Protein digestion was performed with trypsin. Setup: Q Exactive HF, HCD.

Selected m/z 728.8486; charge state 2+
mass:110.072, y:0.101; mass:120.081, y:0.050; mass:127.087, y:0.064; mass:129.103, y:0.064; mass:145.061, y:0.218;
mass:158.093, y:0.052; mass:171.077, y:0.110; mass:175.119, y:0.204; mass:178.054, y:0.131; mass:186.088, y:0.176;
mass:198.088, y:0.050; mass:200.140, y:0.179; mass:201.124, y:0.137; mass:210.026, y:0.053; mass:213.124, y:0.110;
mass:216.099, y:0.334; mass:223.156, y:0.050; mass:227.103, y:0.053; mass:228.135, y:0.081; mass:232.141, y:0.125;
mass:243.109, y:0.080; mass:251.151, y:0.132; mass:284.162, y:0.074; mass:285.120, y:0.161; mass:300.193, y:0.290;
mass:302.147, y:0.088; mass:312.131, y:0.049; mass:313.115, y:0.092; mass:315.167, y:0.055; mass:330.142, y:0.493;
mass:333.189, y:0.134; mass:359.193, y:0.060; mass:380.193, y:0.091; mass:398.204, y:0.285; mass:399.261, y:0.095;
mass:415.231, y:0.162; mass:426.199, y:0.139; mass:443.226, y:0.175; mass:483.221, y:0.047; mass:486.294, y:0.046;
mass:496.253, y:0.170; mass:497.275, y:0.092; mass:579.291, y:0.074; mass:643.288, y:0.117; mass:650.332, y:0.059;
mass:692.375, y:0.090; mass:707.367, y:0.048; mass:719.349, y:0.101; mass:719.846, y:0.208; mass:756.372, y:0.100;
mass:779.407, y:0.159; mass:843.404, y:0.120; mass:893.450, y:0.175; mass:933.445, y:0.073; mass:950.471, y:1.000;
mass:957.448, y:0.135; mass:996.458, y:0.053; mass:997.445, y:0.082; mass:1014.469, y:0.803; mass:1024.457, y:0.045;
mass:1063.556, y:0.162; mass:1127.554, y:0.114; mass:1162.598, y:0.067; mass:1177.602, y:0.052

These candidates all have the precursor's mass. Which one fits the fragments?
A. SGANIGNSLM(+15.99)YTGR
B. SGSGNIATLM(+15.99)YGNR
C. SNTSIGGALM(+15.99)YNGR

A; SGANIGNSLM(+15.99)YTGR. b and y ions matched: 14 for A, 2 for B and 2 for C.

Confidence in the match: 99%
Assignments:
ion	m/z
b2	145.061
y1-NH3	158.093
y1	175.119
internal-AN	186.088
b3-H2O	198.088
internal-NI-CO	200.140
internal-SL	201.124
b3	216.099
internal-NI	228.135
y2	232.141
internal-GAN	243.109
a4	302.147
b4-H2O	312.131
b4-NH3	313.115
internal-NSL	315.167
b4	330.142
y3	333.189
a5	415.231
b5-NH3	426.199
b5	443.226
b6-NH3	483.221
y4	496.253
y5-CH4SO	579.291
y5	643.288
y6-CH4SO	692.375
prec-H2O^2+	719.846
y6	756.372
y7-CH4SO	779.407
y7	843.404
y8-CH4SO	893.450
y9-CH4SO	950.471
y8	957.448
y9-H2O	996.458
y9-NH3	997.445
y9	1014.469
y10-CH4SO	1063.556
y10	1127.554
y11-CH4SO	1177.602